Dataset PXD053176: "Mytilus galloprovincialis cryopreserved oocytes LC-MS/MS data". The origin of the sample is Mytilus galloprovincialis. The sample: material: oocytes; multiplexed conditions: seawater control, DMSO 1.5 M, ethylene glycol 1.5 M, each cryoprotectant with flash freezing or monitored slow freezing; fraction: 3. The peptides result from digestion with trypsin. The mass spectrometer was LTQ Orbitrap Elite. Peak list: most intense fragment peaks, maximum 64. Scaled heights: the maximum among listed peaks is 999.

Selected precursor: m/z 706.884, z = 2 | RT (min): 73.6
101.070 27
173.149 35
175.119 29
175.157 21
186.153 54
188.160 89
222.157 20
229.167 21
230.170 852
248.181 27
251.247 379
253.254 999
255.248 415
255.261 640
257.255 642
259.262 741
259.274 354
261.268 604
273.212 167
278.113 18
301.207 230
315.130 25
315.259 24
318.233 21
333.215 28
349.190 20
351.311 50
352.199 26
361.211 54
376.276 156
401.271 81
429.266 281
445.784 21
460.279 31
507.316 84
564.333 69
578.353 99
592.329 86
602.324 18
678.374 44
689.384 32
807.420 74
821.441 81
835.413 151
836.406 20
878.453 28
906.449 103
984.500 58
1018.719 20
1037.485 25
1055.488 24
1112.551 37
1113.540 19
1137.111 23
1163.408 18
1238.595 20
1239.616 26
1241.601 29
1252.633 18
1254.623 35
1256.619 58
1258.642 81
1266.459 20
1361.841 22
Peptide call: [+229.1629]-AQYNEAMK[+229.1629] (prob. 0.99)
Modified residues: a TMT 6/10/11-plex tag on the N-terminus and a TMT 6/10/11-plex tag on K8
Calculated monoisotopic mass: 1411.7535 Da
Matched intensity: 32%
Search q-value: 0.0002
Source protein: SWI/SNF-related matrix-associated actin-dependent regulator of chromatin subfamily E, member 1 (MGAL_10B013893, A0A8B6ESF6)
Species: Mytilus galloprovincialis
Observed mass: 1411.753 Da
Order not fixed by the main ion series: N4-E5
Assignments:
ion	m/z
y1	376.276
y2	507.316
y3	578.353
y5	821.441
y6	984.500
y7	1112.551
b1	301.207
b2	429.266
b3	592.329
b5	835.413
b6	906.449
b7	1037.485
y4-H2O	689.384
a1	273.212
a2	401.271
a3	564.333
a5	807.420
a6	878.453
internal NEA	315.130
imm Q	101.070
intact tag	230.170